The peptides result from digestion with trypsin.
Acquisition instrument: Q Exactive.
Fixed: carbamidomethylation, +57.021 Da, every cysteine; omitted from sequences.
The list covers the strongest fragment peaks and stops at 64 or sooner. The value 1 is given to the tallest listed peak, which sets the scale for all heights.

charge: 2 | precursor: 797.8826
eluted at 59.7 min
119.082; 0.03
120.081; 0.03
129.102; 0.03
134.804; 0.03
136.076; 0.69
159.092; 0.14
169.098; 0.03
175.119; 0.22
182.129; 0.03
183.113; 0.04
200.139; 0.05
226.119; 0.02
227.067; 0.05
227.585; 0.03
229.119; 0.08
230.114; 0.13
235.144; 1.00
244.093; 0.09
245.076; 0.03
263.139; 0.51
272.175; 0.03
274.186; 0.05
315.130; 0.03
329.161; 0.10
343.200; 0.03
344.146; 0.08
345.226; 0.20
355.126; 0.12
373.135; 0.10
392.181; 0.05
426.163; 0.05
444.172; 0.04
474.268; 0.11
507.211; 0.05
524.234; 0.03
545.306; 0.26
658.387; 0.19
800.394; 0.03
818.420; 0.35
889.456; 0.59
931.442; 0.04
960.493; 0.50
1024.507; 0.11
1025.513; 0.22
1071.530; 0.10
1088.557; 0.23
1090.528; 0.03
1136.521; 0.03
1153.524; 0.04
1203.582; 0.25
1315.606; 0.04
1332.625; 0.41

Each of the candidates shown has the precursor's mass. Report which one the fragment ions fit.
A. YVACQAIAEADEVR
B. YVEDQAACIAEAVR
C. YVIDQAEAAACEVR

YVEDQAACIAEAVR, labeled B. Number of matched b and y ions: 4 for A, 15 for B and 4 for C.

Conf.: 0.99
Fragment assignments:
ion	m/z
immonium Y	136.076
y1	175.119
internal ED-H2O	227.067
internal VE	229.119
a2	235.144
internal DQ	244.093
internal ED	245.076
b2	263.139
y2	274.186
internal DQA	315.130
internal VED	344.146
y3	345.226
internal EDQ-H2O	355.126
internal EDQ	373.135
b3	392.181
internal EDQA	444.172
y4	474.268
b4	507.211
y5	545.306
y6	658.387
y7	818.420
y8	889.456
y9	960.493
y10-NH3	1071.530
y10	1088.557
y11	1203.582
y12-NH3	1315.606
y12	1332.625